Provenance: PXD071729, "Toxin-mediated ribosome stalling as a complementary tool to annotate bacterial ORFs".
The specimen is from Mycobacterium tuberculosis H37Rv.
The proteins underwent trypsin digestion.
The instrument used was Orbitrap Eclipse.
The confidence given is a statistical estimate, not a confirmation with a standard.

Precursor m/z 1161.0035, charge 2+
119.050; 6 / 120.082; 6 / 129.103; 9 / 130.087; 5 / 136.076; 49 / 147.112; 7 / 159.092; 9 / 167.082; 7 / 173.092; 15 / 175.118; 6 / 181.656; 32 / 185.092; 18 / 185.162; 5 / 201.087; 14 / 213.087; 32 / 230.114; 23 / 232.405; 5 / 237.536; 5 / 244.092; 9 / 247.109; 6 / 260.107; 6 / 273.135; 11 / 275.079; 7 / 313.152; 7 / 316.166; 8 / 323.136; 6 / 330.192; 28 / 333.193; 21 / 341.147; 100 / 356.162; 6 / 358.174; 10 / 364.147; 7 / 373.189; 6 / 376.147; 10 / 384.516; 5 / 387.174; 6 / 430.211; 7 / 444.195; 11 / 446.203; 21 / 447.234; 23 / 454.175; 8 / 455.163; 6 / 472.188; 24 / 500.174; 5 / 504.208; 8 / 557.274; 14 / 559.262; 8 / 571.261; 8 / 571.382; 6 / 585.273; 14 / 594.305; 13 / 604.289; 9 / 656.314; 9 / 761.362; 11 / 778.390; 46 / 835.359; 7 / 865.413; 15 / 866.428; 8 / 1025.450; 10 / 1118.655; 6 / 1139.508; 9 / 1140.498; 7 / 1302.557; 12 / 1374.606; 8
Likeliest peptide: AEYPDQMLAYNC(+57.02)SPSFNWK (0.99)
Modified residues: carbamidomethylation on C12
Calculated mass: 2319.9929 Da
Precursor error: -0.2 ppm
Explained intensity: 57%
From protein: Isocitrate lyase (icl, P9WKK7)
Residues: 303-321
Identified fragments:
y(1): 147.112
y(2): 333.193
y(3): 447.234
y(4): 594.305
y(6): 778.390
y(7): 865.413
y(8): 1025.450
y(9): 1139.508
y(10): 1302.557
b(2): 201.087
b(3): 364.147
y(1)-H2O: 129.103
y(1)-NH3: 130.087
y(2)-NH3: 316.166
y(3)-NH3: 430.211
y(6)-NH3: 761.362
a(2): 173.092
int. PDQ: 341.147
int. QML: 373.189
int. YPD: 376.147
int. PSFN: 446.203
int. PDQM: 472.188
int. YPDQ: 504.208
int. PDQML: 585.273
imm. F: 120.082
imm. Y: 136.076
imm. W: 159.092